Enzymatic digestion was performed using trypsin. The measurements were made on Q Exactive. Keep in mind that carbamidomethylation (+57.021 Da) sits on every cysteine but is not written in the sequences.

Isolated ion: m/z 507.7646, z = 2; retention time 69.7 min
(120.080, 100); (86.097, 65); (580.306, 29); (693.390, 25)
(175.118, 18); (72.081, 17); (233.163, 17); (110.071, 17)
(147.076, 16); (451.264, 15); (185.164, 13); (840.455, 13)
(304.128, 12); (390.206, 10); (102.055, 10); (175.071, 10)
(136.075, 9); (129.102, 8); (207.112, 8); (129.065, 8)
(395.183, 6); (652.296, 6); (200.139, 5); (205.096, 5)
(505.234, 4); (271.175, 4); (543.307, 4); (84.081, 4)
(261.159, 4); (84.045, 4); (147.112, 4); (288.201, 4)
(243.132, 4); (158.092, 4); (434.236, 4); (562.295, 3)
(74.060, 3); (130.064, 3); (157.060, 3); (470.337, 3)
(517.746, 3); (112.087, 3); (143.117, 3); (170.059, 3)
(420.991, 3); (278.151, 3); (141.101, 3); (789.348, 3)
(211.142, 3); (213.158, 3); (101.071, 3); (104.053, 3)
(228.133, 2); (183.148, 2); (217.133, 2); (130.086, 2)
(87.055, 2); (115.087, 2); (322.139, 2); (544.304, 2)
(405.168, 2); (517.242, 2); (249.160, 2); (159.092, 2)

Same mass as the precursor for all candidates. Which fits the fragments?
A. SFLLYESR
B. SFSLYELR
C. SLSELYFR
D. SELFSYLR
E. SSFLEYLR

(E)
The number of matched b and y ions is 1 for A, 5 for B, 1 for C, 3 for D and 8 for E.

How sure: 99%
Fragment annotation:
84.045  imm(E-H2O)
86.097  imm(L/I)
102.055  imm(E)
112.087  imm(R-NH3)
120.080  imm(F)
136.075  imm(Y)
147.076  a2
157.060  b2-H2O
158.092  y1-NH3
175.071  b2
175.118  y1
233.163  FL-CO internal
243.132  LE internal
261.159  FL internal
271.175  y2-NH3
288.201  y2
304.128  b3-H2O
322.139  b3
434.236  y3-NH3
451.264  y3
562.295  y4-H2O
580.306  y4
693.390  y5
840.455  y6